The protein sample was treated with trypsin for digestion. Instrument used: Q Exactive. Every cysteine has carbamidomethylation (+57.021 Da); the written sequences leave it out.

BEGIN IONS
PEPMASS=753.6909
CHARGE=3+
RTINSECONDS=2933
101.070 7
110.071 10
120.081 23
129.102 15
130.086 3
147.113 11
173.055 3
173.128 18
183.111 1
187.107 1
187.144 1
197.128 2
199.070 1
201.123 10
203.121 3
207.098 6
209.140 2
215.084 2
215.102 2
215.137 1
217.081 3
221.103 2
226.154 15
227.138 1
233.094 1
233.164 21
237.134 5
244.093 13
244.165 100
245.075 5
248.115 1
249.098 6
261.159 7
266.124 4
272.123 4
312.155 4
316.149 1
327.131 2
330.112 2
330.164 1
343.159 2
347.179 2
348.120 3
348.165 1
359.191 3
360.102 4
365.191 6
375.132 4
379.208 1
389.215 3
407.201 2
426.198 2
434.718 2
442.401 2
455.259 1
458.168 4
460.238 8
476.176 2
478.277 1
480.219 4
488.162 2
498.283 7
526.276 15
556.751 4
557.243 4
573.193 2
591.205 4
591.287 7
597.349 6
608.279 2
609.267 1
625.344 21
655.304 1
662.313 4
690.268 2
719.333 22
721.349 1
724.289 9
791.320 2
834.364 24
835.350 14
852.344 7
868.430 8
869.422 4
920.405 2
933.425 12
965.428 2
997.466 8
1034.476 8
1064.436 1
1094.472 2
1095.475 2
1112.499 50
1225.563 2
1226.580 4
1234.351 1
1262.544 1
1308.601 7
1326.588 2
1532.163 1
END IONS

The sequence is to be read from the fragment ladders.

In neutral form, the 3+ precursor at m/z 753.6909 has a mass of 2258.051 Da.

With water plus a proton (19.018) as the starting point, the y ladder from the C-terminus reads:
y1 147.113: +128.095 = K
y2 244.165: +97.052 = P
y3 359.191: +115.026 = D
y4 460.238: +101.047 = T
y6 662.313: +202.075 = a gap, perhaps A + M, or D + S
y7 719.333: +57.020 = G
y8 834.364: +115.031 = D
y9 933.425: +99.061 = V
y10 1034.476: +101.051 = T
Last y ion to MH+: 1224.58 = residues not identified by this step

The b ions, taken from the N-terminus, build up from a proton (1.007):
b2 261.159: +260.152 = a gap, perhaps F + L/I
b3 389.215: +128.056 = Q
b4 526.276: +137.061 = H
b5 625.344: +99.068 = V
b7 868.430: +243.086 = a gap, perhaps D + Q, or E + N, or G + W
b8 997.466: +129.036 = E
b9 1112.499: +115.033 = D

From b 1112.499, y 1034.476 and the neutral mass: 113.09 = L/I

That gives {260.152}QHV{243.086}EDLTVDG{202.075}TDPK; these steps do not settle the rest. L = Leu or Ile.

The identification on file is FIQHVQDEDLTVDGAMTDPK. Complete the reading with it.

FI accounts for the 260.152 gap (calc. 260.152).
QD accounts for the 243.086 gap (calc. 243.086).
AM accounts for the 202.075 gap (calc. 202.078).
Calculated mass 2258.053 Da; observed 2258.051 Da.

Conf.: 99%
Assigned peaks:
147.113: y1
244.165: y2
359.191: y3
460.238: y4
662.313: y6
719.333: y7
834.364: y8
933.425: y9
1034.476: y10
261.159: b2
389.215: b3
526.276: b4
625.344: b5
868.430: b7
434.718: b7^2
997.466: b8
1112.499: b9
556.751: b9^2
129.102: y1-H2O
130.086: y1-NH3
226.154: y2-H2O
227.138: y2-NH3
1095.475: b9-NH3
655.304: b11-NH3^2
233.164: a2
498.283: a4
597.349: a5
173.055: DG internal
173.128: TV-CO internal
183.111: TV-H2O internal
187.107: VD-CO internal
187.144: LT-CO internal
197.128: LT-H2O internal
199.070: TD-H2O internal
201.123: TV internal
209.140: HV-CO internal
215.084: MT-H2O internal
215.102: VD internal
215.137: LT internal
217.081: TD internal
233.094: MT internal
237.134: HV internal
244.093: QD internal
245.075: DE internal
266.124: QH internal
272.123: VDG internal
312.155: DLT-H2O internal
316.149: TVD internal
330.112: MTD-H2O internal
330.164: DLT internal
343.159: VQD internal
348.120: MTD internal
360.102: DED internal
365.191: QHV internal
375.132: DGAM internal
379.208: IQH internal
478.277: IQHV internal
480.219: HVQD internal
488.162: QDED internal
101.070: immonium Q
110.071: immonium H
120.081: immonium F